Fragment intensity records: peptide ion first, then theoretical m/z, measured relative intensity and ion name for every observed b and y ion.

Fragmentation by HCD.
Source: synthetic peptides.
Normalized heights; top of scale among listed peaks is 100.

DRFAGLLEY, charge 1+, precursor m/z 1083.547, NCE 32
182.081	4	y1+
272.135	14	b2+
419.204	6	b3+
424.208	3	y3+
490.241	5	b4+
547.262	5	b5+
660.346	9	b6+
773.430	10	b7+
902.473	34	b8+
968.520	100	y8+

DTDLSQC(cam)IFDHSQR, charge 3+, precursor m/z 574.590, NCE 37
175.119	39	y1+
217.082	30	b2+
332.109	43	b3+
390.210	20	y3+
395.186	15	y6++
527.268	96	y4+
531.743	28	y8++
639.288	19	y10++
642.295	45	y5+
789.364	100	y6+
902.448	48	y7+
1062.479	56	y8+
1190.537	11	y9+

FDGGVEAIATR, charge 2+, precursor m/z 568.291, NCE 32
175.119	11	y1+
263.103	42	b2+
276.167	8	y2+
320.124	11	b3+
347.204	29	y3+
377.146	16	b4+
460.288	25	y4+
476.214	3	b5+
531.325	51	y5+
660.367	100	y6+
676.294	1	b7+
759.436	18	y7+
816.457	15	y8+
873.479	78	y9+
988.506	32	y10+

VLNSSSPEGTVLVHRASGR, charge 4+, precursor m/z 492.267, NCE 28
213.160	21	b2+
327.203	4	b3+
332.202	1	y9+++
342.188	3	y6++
365.884	2	y10+++
384.891	4	y11+++
391.723	10	y7++
414.235	2	b4+
448.265	31	y8++
460.257	74	y13+++
489.267	10	y14+++
497.799	20	y9++
501.267	2	b5+
547.289	3	y16+++
548.323	11	y10++
576.833	89	y11++
585.303	4	y17+++
588.299	7	b6+
641.355	29	y12++
683.370	1	y6+
685.352	2	b7+
689.881	100	y13++
733.397	34	y14++
776.913	34	y15++
820.429	13	y16++
877.451	1	y17++

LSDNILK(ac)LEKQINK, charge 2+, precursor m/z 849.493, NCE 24
147.113	21	y1+
201.123	3	b2+
261.156	100	y2+
374.240	32	y3+
430.193	37	b4+
502.298	38	y4+
543.277	58	b5+
578.358	10	y9++
630.393	59	y5+
634.900	11	y10++
656.361	22	b6+
662.877	39	b11++
691.922	87	y11++
719.419	11	b12++
749.435	59	y12++
759.436	59	y6+
776.441	26	b13++
792.951	43	y13++
826.467	48	b7+
872.520	77	y7+
939.551	26	b8+
1042.625	84	y8+
1068.594	26	b9+
1155.710	91	y9+
1196.688	14	b10+
1268.794	12	y10+
1324.747	31	b11+
1382.837	4	y11+
1437.831	77	b12+
1551.874	13	b13+

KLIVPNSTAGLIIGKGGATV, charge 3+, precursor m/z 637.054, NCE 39
118.086	20	y1+
219.134	22	y2+
242.186	6	b2+
355.270	11	b3+
404.214	4	y5+
454.339	64	b4+
491.290	4	b10++
532.309	24	y6+
551.392	3	b5+
589.330	100	y7+
665.434	10	b6+
702.414	76	y8+
752.466	7	b7+
815.499	16	y9+
853.514	9	b8+
924.551	6	b9+
981.573	55	b10+
985.604	4	y11+
1094.657	35	b11+
1207.741	8	b12+

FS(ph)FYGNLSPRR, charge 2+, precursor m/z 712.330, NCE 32
175.119	82	y1+
371.720	11	y6++
400.230	19	y7++
428.273	33	y3+
481.762	20	y8++
515.305	33	y4+
555.296	100	y9++
628.389	18	y5+
742.432	11	y6+
799.453	32	y7+
962.517	18	y8+

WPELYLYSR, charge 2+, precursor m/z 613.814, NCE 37
175.119	23	y1+
262.151	12	y2+
284.139	6	b2+
413.182	11	b3+
425.214	31	y3+
520.774	8	y8++
526.266	2	b4+
538.298	50	y4+
701.362	78	y5+
814.446	90	y6+
943.488	62	y7+
1040.541	100	y8+

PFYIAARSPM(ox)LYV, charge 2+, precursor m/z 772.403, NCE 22
245.128	21	b2+
281.150	17	y2+
408.192	28	b3+
521.276	17	b4+
575.789	28	b10++
592.313	17	b5+
632.331	100	b11++
638.322	10	y5+
663.350	7	b6+
713.863	86	b12++
725.354	10	y6+
819.451	14	b7+
881.455	7	y7+
906.483	14	b8+
952.492	17	y8+
1023.529	21	y9+
1136.613	14	y10+
1150.571	7	b10+
1263.655	10	b11+
1299.677	14	y11+

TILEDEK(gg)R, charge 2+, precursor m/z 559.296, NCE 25
175.119	2	y1+
215.139	43	b2+
328.223	9	b3+
395.688	1	y5++
417.257	4	y2+
452.230	42	y6++
457.266	3	b4+
508.772	3	y7++
546.299	5	y3+
572.293	1	b5+
661.326	19	y4+
790.369	36	y5+
903.453	100	y6+
943.473	1	b7+